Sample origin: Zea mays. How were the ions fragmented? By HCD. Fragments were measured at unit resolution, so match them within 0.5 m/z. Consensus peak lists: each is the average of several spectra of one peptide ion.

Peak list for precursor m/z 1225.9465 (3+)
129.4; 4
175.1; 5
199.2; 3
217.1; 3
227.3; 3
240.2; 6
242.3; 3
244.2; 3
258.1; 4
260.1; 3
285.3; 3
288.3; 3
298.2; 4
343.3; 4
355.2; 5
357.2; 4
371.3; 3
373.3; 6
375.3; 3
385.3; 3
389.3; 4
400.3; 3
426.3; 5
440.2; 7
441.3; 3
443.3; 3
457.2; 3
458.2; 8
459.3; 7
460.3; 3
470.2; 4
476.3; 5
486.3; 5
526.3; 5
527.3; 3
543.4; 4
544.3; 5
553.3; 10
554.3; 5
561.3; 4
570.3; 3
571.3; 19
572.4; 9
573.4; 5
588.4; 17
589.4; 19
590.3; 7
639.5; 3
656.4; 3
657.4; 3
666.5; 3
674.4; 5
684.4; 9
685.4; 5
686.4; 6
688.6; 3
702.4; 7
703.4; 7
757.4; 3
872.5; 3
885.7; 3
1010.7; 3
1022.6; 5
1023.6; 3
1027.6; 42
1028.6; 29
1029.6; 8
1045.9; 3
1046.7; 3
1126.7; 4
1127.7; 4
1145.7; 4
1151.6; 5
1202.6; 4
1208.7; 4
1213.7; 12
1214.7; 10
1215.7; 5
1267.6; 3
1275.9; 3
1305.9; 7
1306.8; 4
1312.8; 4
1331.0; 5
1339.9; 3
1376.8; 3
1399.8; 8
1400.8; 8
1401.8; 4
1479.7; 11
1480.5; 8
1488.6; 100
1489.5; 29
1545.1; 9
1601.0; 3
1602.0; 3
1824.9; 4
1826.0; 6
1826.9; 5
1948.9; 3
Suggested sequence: TDDGSLIPAEQFLAQHQGPASISVSVPNLDEGNLR (secure)
Elemental formula: C158H251N45O56; Backbone bonds with an ion: 14 of 34; Order not fixed by the main ion series: T1-D2, D3-G4, P8-Q11, F12-I22, P27-D30, E31-N33
Fragment annotation: y1 at 175.1 | y2 at 288.3 | y5 at 588.4 | y9 at 1027.6 | y10 at 1126.7 | y11 at 1213.7 | y12 at 1312.8 | y13 at 1399.8 | b2 at 217.1 | b4 at 389.3 | b5 at 476.3 | b6 at 589.4 | b7 at 702.4 | b11 at 1127.7 | b30 2+ at 1545.1 | y3-NH3 at 385.3 | y6-NH3 at 686.4 | b2-H2O at 199.2 | b4-H2O at 371.3 | b5-H2O at 458.2 | b7-H2O at 684.4 | a6 at 561.3 | a7 at 674.4 | b6-H2O or y5-NH3 at 571.3 | b6 iso1 at 590.3 | y9 iso1 at 1028.6 | y11 iso1 at 1214.7 | y13 iso1 at 1400.8